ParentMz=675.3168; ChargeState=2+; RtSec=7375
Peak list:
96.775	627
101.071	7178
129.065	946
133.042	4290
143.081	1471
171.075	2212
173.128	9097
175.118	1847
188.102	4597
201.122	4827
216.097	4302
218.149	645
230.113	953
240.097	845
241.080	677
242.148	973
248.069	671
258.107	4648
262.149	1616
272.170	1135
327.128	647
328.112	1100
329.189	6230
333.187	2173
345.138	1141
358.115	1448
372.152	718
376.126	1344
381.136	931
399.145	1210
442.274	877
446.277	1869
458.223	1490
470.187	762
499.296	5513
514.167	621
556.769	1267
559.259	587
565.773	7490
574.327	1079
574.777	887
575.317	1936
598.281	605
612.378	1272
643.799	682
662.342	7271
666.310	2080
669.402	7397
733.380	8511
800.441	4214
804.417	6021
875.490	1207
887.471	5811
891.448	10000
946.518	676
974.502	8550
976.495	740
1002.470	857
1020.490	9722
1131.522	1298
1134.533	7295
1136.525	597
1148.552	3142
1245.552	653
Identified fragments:
- y1, 175.118
- y2, 272.170
- y3, 329.189
- y4, 442.274
- y5, 499.296
- y6, 612.378
- y7, 669.402
- y8, 800.441
- y9, 887.471
- y10, 974.502
- y11, 1134.533
- b2, 216.097
- b3, 376.126
- y11-NH3++, 559.259
- b3-H2O, 358.115
- a2, 188.102
- p-H2O++, 666.310
- C(cam) immonium, 133.042
First choice: NTC(+57.02)SSMGLGIGPR, 0.99
Precursor error: -2.7 ppm | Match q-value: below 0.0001 | Measured neutral mass: 1348.619 Da
Apparently also in the isolation window: SLQESAASELASR/2 at m/z 674.84, with b2 201.122, y2 262.149, y3 333.187, b4 458.223, y6 662.342, y7 733.380, y8 804.417, y9 891.448, y10 1020.490, y11 1148.552

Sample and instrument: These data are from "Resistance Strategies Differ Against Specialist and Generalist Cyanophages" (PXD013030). The peptides come from proteins digested with trypsin. The instrument in this experiment was Q Exactive; ions were fragmented by HCD.